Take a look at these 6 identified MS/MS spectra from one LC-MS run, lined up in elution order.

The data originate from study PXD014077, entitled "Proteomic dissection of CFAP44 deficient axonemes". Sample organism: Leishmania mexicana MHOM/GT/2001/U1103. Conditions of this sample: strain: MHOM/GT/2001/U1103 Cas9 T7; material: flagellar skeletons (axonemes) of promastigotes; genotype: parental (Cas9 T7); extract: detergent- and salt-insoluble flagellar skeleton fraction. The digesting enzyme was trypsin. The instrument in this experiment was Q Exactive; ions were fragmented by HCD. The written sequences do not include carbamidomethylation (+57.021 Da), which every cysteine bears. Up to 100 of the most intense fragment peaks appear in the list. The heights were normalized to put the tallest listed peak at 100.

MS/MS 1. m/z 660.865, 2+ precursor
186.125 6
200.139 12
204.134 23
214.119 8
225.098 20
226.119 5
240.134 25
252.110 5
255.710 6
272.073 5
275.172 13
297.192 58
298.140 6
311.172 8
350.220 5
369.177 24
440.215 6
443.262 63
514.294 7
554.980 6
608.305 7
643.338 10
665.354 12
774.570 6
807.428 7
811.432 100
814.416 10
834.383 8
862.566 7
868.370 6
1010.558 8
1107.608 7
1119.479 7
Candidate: AAAPAKPAEAPAAGK (very high, 99%)
Observed mass: 1319.715 Da | Order not fixed by the main ion series: A5-K6, P7-A8, P11-A12, G14-K15
Fragment matches: a3 (186.125); internal AK (200.139); y2 (204.134); b3 (214.119); internal AAP (240.134); y3 (275.172); internal PAK (297.192); internal PAE (298.140); b4 (311.172); internal PAEA (369.177); y5 (443.262); y6 (514.294); y7 (643.338); b9 (807.428); y9 (811.432); y11 (1010.558); y12 (1107.608)

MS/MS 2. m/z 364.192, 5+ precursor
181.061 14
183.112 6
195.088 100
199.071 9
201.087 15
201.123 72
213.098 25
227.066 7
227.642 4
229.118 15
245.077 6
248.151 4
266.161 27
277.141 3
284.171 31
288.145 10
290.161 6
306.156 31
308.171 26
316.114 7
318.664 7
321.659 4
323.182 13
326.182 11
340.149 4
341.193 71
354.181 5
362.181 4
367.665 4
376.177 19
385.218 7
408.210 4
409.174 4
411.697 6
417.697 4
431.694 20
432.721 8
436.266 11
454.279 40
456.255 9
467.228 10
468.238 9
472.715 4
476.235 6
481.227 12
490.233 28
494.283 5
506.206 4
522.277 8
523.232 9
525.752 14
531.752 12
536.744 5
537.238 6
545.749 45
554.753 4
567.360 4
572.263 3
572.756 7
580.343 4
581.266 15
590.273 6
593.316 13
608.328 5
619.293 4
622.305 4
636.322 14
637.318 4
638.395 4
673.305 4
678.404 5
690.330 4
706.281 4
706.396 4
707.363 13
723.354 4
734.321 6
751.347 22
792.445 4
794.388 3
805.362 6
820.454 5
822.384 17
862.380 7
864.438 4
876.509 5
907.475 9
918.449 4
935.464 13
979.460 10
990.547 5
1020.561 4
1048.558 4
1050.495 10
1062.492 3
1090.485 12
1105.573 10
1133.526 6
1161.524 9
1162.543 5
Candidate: AEDLDNHRVEAIIGHK (very high, 99%)
Observed mass: 1815.924 Da | Order not fixed by the main ion series: A1-E2, L4-N6, H7-V9, H15-K16
Fragment matches: b2 (201.087); y4^2 (227.642); y2-18 (266.161); y2 (284.171); internal IGH (308.171); b3 (316.114); y3-18 (323.182); y3 (341.193); internal RVE (385.218); internal NHR (408.210); y4-18 (436.266); y4 (454.279); internal RVEA (456.255); internal HRVE (522.277); b9^2 (525.752); y5 (567.360); y10^2 (580.343); b10-18^2 (581.266); b10^2 (590.273); y6 (638.395); y15-18^2 (864.438); b9 (1050.495); b10-18 (1161.524)

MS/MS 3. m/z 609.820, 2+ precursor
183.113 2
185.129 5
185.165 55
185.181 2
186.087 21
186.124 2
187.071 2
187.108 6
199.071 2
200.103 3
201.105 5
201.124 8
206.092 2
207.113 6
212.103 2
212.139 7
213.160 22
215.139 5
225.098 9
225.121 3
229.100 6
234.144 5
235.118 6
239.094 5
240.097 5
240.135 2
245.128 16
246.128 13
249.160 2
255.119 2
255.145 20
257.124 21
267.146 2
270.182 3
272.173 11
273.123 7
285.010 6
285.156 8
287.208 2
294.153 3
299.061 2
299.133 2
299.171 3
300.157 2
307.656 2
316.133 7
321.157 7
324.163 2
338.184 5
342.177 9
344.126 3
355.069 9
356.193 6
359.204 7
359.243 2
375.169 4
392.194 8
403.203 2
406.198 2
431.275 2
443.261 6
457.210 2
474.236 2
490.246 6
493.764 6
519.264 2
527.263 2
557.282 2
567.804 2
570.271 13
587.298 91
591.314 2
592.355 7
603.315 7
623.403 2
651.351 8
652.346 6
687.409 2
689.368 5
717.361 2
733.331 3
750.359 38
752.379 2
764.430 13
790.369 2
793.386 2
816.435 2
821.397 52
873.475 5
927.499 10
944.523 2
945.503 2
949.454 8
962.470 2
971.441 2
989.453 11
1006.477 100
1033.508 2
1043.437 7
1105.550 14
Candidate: IVGQAYPMSPR (very high, 99%)
Observed mass: 1217.625 Da | Order not fixed by the main ion series: P10-R11
Fragment matches: a2 (185.165); internal GQ (186.087); internal QA (200.103); internal PM-28 (201.105); b2 (213.160); internal PM (229.100); y2-17 (255.145); internal GQA (257.124); b3 (270.182); y2 (272.173); internal VGQ (285.156); y5^2 (294.153); internal PMS (316.133); y3-17 (342.177); internal VGQA (356.193); y3 (359.204); y4 (490.246); y5-17 (570.271); y5 (587.298); y6-17 (733.331); y6 (750.359); y7 (821.397); y8 (949.454); y9-17 (989.453); y9 (1006.477); y10 (1105.550)

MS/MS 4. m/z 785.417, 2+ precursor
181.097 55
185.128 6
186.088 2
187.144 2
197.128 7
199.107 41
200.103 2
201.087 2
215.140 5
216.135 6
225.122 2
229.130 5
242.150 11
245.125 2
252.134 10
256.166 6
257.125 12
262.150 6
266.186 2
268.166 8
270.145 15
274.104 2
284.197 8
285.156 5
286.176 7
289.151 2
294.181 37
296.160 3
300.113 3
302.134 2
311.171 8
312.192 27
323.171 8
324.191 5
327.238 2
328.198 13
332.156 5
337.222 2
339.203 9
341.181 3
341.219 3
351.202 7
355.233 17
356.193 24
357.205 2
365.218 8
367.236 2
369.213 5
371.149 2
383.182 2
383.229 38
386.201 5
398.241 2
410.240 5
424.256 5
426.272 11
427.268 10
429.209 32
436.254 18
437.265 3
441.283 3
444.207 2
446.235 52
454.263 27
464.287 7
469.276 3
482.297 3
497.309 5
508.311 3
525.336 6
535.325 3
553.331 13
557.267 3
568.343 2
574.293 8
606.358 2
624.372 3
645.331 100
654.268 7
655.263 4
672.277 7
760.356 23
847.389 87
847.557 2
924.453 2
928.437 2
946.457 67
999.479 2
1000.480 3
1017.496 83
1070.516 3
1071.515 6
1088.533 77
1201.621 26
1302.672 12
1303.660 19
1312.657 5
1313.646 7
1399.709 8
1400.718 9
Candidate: VAPTLAAVSDAQPSSR (very high, 99%)
Observed mass: 1568.819 Da | Order not fixed by the main ion series: V1-A2, P13-S14, S15-R16
Fragment matches: internal PT-18 (181.097); internal LA (185.128); internal TL-28 (187.144); internal TL-18 (197.128); internal PT (199.107); internal AQ (200.103); internal TL (215.140); internal AAV (242.150); y2-17 (245.125); internal APT-18 (252.134); internal LAA (256.166); y2 (262.150); b3 (268.166); internal APT (270.145); internal SDA (274.104); internal TLA (286.176); internal PTL-18 (294.181); internal VSD (302.134); internal PTL (312.192); y3-17 (332.156); a4 (341.219); b4-18 (351.202); internal LAAV (355.233); b4 (369.213); internal APTL (383.229); y4-17 (429.209); y4 (446.235); internal PTLAA (454.263); b5-18 (464.287); b5 (482.297); a6 (525.336); b6-18 (535.325); b6 (553.331); y5-17 (557.267); y5 (574.293); b7-18 (606.358); b7 (624.372); y6 (645.331); y7 (760.356); y8 (847.389); y9 (946.457); y10-18 (999.479); y10-18 isotope (1000.480); y10 (1017.496); y11-18 (1070.516); y11-17 (1071.515); y11 (1088.533); y12 (1201.621); y13 (1302.672); y14 (1399.709); y14 isotope (1400.718)

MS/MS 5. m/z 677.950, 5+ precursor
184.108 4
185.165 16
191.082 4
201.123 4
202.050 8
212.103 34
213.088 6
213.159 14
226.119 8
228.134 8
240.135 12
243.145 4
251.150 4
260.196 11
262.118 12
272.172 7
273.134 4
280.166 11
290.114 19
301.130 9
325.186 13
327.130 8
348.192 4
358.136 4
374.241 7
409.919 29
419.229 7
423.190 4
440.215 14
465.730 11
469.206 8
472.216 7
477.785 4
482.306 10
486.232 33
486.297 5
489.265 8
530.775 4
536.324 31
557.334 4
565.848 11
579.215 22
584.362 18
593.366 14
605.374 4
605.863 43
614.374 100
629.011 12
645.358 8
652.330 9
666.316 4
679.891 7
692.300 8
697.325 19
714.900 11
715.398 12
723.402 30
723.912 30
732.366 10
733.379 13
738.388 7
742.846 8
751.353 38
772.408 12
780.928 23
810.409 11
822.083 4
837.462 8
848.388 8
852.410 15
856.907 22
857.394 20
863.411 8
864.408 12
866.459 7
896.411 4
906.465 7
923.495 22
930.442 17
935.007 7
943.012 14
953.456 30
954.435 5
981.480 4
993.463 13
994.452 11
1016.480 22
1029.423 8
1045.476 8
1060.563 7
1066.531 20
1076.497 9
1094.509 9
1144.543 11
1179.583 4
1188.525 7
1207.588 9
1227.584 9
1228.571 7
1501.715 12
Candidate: KNAGDPNILHYYDPNIDSMPAAPPRRPIPR (very high, 99%)
Observed mass: 3384.714 Da | Order not fixed by the main ion series: A3-D5, P6-N7, Y11-D13, P14-N15, A21-R26, P27-I28, P29-R30
Fragment matches: internal PN-28 (184.108); internal PN (212.103); internal DP (213.088); b2-17 (226.119); internal NI (228.134); internal PAA (240.135); b2 (243.145); internal LH (251.150); y2 (272.172); internal HY-28 (273.134); internal HY (301.130); internal PNI (325.186); internal DPN (327.130); internal NAGD (358.136); y11^3 (409.919); internal DPNI (440.215); b5-17 (469.206); y4 (482.306); b5 (486.232); y8-17^2 (486.297); b10^2 (530.775); y10-17^2 (557.334); y10^2 (565.848); internal HYYD (579.215); y11-17^2 (605.863); y11^2 (614.374); y17^3 (629.011); y29^5 (652.330); y12^2 (679.891); b7 (697.325); y13-17^2 (714.900); y13-17^2 isotope (715.398); y13^2 (723.402); internal PNILHY (738.388); b13-17^2 (742.846); b13^2 (751.353); y14-17^2 (772.408); y14^2 (780.928); b8 (810.409); y15^2 (837.462); b15-17^2 (848.388); b15^2 (856.907); b9-17 (906.465); b9 (923.495); y17^2 (943.012); b10 (1060.563); b13 (1501.715)

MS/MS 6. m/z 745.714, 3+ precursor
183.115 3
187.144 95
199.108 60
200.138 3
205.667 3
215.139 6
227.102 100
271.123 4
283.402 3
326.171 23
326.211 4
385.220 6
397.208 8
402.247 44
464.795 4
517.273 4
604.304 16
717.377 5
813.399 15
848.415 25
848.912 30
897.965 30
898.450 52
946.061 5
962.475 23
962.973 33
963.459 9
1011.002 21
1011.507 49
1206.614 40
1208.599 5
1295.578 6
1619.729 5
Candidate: TIPEVAMMRPTQYLSDNIR (very high, 99%)
Observed mass: 2234.120 Da | Order not fixed by the main ion series: T1-I2, A6-R9, P10-L14, N17-R19
Fragment matches: a2 (187.144); internal PT (199.108); b2 (215.139); internal PE (227.102); internal PEV (326.171); y3-17 (385.220); internal PEVA (397.208); y3 (402.247); y4 (517.273); y5 (604.304); y14^2 (848.415); y14^2 isotope (848.912); y15^2 (897.965); y16^2 (962.475); y16^2 isotope (962.973); y17^2 (1011.002); b9-18 (1011.507); y10 (1206.614)